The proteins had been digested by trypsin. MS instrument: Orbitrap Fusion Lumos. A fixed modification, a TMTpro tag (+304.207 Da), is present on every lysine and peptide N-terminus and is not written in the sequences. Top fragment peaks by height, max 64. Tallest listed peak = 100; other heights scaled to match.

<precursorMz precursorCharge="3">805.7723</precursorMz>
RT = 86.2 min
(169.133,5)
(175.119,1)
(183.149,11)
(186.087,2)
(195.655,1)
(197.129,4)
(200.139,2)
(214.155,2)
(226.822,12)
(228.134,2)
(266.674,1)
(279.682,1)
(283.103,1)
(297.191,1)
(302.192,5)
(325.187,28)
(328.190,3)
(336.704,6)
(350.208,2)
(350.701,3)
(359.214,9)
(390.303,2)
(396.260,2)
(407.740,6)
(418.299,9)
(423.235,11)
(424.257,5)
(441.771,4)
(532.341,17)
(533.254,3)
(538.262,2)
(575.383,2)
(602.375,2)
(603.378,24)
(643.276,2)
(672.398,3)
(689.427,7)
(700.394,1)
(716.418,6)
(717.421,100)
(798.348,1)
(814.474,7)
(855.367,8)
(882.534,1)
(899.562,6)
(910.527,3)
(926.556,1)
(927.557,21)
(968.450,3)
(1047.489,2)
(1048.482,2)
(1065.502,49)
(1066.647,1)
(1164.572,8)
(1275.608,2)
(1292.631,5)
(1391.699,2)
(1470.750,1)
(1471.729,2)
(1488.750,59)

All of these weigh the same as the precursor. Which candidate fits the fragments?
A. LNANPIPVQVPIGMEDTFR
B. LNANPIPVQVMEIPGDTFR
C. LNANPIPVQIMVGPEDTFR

Selected: A, LNANPIPVQVPIGMEDTFR. Matches among the b and y ions: 18 for A, 15 for B and 13 for C.

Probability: 0.99
Fragment annotation:
ion	m/z
internal-PV-CO	169.133
y1	175.119
internal-NA	186.087
internal-PV	197.129
internal-VQ-CO	200.139
internal-VQ	228.134
internal-NPI	325.187
a1	390.303
b1	418.299
y3	423.235
internal-PVQV	424.257
b2	532.341
y9++	533.254
y4	538.262
a3	575.383
b3	603.378
internal-PIGMED	643.276
a4	689.427
b4-NH3	700.394
b4	717.421
y6	798.348
b5	814.474
y7	855.367
a6	899.562
b6-NH3	910.527
b6	927.557
y8	968.450
y9-H2O	1047.489
y9-NH3	1048.482
y9	1065.502
y10	1164.572
y11-NH3	1275.608
y11	1292.631
y12	1391.699
y13-H2O	1470.750
y13-NH3	1471.729
y13	1488.750